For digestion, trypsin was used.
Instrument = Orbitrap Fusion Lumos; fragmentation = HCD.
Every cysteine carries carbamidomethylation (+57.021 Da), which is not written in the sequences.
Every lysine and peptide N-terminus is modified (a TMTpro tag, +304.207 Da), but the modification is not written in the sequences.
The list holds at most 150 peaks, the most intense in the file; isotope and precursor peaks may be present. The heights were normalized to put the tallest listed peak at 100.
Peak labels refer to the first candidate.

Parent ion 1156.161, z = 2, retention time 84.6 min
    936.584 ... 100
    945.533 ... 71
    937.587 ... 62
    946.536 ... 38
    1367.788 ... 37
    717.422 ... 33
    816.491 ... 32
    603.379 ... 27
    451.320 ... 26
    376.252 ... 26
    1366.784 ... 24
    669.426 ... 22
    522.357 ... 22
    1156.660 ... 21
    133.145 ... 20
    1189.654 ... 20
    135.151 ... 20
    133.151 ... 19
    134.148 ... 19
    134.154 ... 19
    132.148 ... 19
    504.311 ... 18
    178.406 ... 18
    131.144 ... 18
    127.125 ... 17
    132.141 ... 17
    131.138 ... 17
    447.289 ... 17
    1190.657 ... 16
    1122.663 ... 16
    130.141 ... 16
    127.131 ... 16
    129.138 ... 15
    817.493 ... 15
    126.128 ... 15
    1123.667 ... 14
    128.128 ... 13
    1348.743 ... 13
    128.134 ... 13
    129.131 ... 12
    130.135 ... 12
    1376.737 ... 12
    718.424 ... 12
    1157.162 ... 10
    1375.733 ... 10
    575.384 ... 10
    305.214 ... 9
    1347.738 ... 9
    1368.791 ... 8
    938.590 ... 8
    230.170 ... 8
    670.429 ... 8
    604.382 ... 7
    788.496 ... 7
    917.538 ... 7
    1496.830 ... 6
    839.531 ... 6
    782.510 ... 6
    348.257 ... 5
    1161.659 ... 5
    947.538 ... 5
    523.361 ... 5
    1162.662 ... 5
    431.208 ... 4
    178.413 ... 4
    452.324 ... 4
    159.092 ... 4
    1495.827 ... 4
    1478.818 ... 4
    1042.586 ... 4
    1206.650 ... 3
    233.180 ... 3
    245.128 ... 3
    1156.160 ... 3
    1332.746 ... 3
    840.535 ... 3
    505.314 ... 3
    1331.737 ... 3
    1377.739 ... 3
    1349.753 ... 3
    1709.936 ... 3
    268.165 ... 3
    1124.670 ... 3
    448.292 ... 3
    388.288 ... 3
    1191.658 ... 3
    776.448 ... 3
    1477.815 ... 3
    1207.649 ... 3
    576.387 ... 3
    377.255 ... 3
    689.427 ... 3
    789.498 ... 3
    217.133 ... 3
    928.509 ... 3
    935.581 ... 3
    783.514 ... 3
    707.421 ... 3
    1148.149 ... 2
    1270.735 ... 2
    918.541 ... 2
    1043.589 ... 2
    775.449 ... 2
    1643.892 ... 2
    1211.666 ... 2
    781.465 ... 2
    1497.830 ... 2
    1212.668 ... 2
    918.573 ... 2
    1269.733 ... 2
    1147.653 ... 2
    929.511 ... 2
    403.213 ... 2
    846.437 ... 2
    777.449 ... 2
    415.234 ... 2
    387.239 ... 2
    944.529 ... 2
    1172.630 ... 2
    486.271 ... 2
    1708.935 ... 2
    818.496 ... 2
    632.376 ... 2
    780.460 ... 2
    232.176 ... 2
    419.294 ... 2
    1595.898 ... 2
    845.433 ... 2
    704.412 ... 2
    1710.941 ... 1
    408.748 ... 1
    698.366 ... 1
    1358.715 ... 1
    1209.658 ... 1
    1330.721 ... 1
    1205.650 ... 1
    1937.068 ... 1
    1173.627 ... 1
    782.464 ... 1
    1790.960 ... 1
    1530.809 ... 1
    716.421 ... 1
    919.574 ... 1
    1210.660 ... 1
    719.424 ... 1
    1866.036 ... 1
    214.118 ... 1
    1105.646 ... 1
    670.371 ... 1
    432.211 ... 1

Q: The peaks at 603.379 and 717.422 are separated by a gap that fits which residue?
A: The peaks are 114.043 apart, matching asparagine (N) with residue mass 114.043.

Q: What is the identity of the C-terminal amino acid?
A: It is lysine (K).

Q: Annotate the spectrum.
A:
451.32,y1 +K
522.36,y2 +A
669.43,y3 +F
782.51,y4 +L
839.53,y5 +G
936.58,y6 +P
1122.66,y7 +W
1269.73,y8 +F
1366.78,y9 +P
1495.83,y10 +E
1708.94,y12 +NV
376.25,b1 +A
447.29,b2 +A
504.31,b3 +G
603.38,b4 +V
717.42,b5 +N
816.49,b6 +V
945.53,b7 +E
1042.59,b8 +P
1189.65,b9 +F
1375.73,b10 +W
1105.65,y7-NH3
1477.82,y10-H2O
928.51,b7-NH3
1172.63,b9-NH3
1358.72,b10-NH3
348.26,a1
419.29,a2
575.38,a4
689.43,a5
788.50,a6
917.54,a7
1161.66,a9
1347.74,a10
1147.65,precursor-NH3++
1156.16,precursor++
214.12,internal VN
217.13,internal PF-CO
245.13,internal PF
268.17,internal PGL
415.23,internal PGLF
431.21,internal PFW
486.27,internal PGLFA
698.37,internal PFWPGL
159.09,imm. W
305.21,intact tag
126.13,tag reporter
127.13,tag reporter
127.13,tag reporter
128.13,tag reporter
128.13,tag reporter
129.13,tag reporter
129.14,tag reporter
130.14,tag reporter
130.14,tag reporter
131.14,tag reporter
131.14,tag reporter
132.14,tag reporter
132.15,tag reporter
133.15,tag reporter
133.15,tag reporter
134.15,tag reporter
134.15,tag reporter
135.15,tag reporter
377.26,b1 isotope
432.21,internal PFW isotope
448.29,b2 isotope
452.32,y1 isotope
505.31,b3 isotope
523.36,y2 isotope
576.39,a4 isotope
604.38,b4 isotope
670.43,y3 isotope
718.42,b5 isotope
719.42,b5 2nd isotope
783.51,y4 isotope
789.50,a6 isotope
817.49,b6 isotope
818.50,b6 2nd isotope
840.54,y5 isotope
918.54,a7 isotope
929.51,b7-NH3 isotope
937.59,y6 isotope
938.59,y6 2nd isotope
946.54,b7 isotope
947.54,b7 2nd isotope
1043.59,b8 isotope
1123.67,y7 isotope
1124.67,y7 2nd isotope
1148.15,precursor-NH3++ isotope
1162.66,a9 isotope
1173.63,b9-NH3 isotope
1190.66,b9 isotope
1191.66,b9 2nd isotope
1270.74,y8 isotope
1348.74,a10 isotope
1349.75,a10 2nd isotope
1367.79,y9 isotope
1368.79,y9 2nd isotope
1376.74,b10 isotope
1377.74,b10 2nd isotope
1478.82,y10-H2O isotope
1496.83,y10 isotope
1497.83,y10 2nd isotope
1709.94,y12 isotope
1710.94,y12 2nd isotope

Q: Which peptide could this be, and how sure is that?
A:
  AAGVNVEPFWPGLFAK (near certain)

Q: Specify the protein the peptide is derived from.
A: Large ribosomal subunit protein P1 (RPLP1, P05386), residues 34 to 49.